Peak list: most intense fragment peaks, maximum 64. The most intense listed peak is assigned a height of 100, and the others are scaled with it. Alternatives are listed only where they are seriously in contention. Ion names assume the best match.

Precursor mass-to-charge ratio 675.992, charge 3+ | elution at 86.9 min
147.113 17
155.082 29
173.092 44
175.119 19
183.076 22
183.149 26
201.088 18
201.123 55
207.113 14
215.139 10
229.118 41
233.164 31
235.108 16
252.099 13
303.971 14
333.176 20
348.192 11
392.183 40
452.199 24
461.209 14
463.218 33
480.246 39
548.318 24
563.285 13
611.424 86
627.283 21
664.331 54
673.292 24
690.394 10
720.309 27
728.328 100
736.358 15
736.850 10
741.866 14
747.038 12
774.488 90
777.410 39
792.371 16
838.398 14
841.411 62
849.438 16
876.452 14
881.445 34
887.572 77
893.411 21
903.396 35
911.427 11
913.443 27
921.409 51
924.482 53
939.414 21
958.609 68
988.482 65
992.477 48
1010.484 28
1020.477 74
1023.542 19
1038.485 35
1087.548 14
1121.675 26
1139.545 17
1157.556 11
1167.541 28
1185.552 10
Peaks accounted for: none
Sequence: unknown
Measured neutral mass: 2024.954 Da

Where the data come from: Source species: Mus musculus. Proteolysis was carried out with trypsin. The instrument was Q Exactive HF, and the fragmentation method was HCD.